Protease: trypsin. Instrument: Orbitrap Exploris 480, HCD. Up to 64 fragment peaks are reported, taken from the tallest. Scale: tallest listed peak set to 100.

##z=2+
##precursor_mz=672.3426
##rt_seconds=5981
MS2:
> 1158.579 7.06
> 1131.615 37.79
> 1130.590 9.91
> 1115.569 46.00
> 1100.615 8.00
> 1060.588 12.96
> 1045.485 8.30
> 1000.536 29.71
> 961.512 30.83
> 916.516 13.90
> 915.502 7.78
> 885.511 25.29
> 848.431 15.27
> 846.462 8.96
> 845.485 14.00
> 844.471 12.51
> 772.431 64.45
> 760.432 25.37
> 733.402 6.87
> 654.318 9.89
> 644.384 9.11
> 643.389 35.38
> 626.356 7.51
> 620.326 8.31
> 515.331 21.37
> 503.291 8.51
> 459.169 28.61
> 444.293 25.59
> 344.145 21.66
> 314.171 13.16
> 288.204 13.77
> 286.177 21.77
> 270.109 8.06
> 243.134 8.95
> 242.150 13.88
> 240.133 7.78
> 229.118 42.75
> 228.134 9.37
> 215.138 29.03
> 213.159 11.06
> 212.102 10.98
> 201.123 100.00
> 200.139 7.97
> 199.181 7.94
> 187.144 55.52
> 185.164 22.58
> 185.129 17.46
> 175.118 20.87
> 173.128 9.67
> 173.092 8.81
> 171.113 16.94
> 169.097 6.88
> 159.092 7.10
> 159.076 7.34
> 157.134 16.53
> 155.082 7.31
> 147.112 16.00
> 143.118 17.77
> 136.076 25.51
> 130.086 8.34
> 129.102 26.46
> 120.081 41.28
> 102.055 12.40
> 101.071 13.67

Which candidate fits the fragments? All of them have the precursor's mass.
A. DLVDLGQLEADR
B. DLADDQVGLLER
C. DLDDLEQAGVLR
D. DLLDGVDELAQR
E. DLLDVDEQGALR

Selected: C, DLDDLEQAGVLR. Matched b and y ion counts: 3 for A, 3 for B, 12 for C, 3 for D and 4 for E.

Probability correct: 99%
Fragment matches:
175.118: y1+
288.204: y2+
444.293: y4+
515.331: y5+
643.389: y6+
772.431: y7+
885.511: y8+
1000.536: y9+
1115.569: y10+
229.118: b2+
344.145: b3+
459.169: b4+
626.356: y6-NH3+
201.123: a2+
228.134: int(AGV)
101.071: imm Q
102.055: imm E